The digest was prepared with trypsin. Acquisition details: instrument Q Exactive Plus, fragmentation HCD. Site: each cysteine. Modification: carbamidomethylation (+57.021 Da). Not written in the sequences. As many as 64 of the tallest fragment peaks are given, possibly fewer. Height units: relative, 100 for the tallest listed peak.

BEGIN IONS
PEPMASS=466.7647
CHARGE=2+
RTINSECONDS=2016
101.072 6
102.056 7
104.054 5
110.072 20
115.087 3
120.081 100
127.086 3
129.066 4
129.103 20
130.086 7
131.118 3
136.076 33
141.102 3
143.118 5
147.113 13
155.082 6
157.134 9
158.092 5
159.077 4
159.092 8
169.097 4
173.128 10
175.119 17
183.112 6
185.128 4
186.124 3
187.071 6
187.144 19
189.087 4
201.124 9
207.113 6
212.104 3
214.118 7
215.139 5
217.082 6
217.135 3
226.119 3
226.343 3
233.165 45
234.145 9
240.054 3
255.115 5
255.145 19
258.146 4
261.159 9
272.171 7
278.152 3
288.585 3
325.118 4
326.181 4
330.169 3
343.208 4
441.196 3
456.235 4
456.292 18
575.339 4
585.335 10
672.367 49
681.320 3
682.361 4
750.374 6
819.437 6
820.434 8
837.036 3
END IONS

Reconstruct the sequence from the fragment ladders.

At charge 2+, a precursor m/z of 466.7647 gives a neutral mass of 931.515 Da.

y ladder, read from the C-terminal end, beginning with water plus a proton (19.018):
y1 175.119: +156.101 = R
y2 272.171: +97.052 = P
y3 343.208: +71.037 = A
y4 456.292: +113.084 = L/I
y5 585.335: +129.043 = E
y6 672.367: +87.032 = S
y7 819.437: +147.070 = F
From the last y ion to the whole peptide (MH+): 113.09 = L/I

matched_peptide = LFSELAPR; calculated_mass = 931.513 Da. Note that the steps do not separate L from I.

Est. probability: 99%
Annotated peaks:
| m/z | ion |
|---|---|
| 175.119 | y1 |
| 272.171 | y2 |
| 343.208 | y3 |
| 456.292 | y4 |
| 585.335 | y5 |
| 672.367 | y6 |
| 819.437 | y7 |
| 261.159 | b2 |
| 158.092 | y1-NH3 |
| 255.145 | y2-NH3 |
| 326.181 | y3-NH3 |
| 233.165 | a2 |
| 141.102 | internal-AP-CO |
| 157.134 | internal-LA-CO |
| 169.097 | internal-AP |
| 185.128 | internal-LA |
| 189.087 | internal-SE-CO |
| 217.082 | internal-SE |
| 330.169 | internal-SEL |
| 102.056 | imm(E) |
| 120.081 | imm(F) |